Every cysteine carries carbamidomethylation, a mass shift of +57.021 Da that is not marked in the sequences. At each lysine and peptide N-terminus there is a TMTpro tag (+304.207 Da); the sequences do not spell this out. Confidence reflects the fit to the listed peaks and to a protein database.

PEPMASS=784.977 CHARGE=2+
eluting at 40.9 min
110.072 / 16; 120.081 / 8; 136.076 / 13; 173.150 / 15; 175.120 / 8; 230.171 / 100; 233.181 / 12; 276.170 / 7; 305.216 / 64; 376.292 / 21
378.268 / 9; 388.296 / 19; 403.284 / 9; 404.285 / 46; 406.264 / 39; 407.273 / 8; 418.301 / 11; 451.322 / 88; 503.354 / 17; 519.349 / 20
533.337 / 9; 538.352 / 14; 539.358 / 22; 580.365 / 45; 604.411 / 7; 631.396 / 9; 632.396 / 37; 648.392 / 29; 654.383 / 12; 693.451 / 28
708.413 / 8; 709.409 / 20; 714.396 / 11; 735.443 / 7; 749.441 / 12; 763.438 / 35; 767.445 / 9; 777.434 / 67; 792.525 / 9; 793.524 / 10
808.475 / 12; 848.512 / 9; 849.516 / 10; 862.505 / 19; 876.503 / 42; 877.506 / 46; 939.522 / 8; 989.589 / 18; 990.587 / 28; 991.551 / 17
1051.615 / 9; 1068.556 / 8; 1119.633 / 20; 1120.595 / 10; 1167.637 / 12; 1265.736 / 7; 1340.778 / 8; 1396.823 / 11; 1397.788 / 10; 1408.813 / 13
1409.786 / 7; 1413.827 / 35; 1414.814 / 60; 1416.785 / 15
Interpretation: TIEEVIEK
Estimated probability: 98%
Modifications: only the fixed ones
Elemental formula: C58[13C]14H123N11[15N]4O22
Calculated mass: 1567.9318 Da
Intensity explained: 39%
Bonds covered: 7 of 7
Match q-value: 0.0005
Order not shown by the fragments: none
Fragment matches:
cleaved tag 305.22
a1 378.27
b1 406.26
y1 451.32
b2 519.35
y2 580.37
b3 648.39
y3 693.45
a4 749.44
b4 777.43
y4 792.53
a5 848.51
a5 13C 849.52
b5 876.50
b5 13C 877.51
b6 989.59
Looks chimeric with: VVEMVEEK (2+), giving b2 503.35, b3 632.40, y3 709.41, b4 763.44, y4 808.48, b5 862.51, y5 939.52, b6 991.55, y6 1068.56, b7 1120.60, y7 1167.64

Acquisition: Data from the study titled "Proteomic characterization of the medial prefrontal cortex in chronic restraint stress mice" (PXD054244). The sample analysed here came from Mus musculus. Conditions of this sample: material: medial prefrontal cortex. Proteolysis was carried out with trypsin. Instrument for these spectra: Orbitrap Fusion Lumos.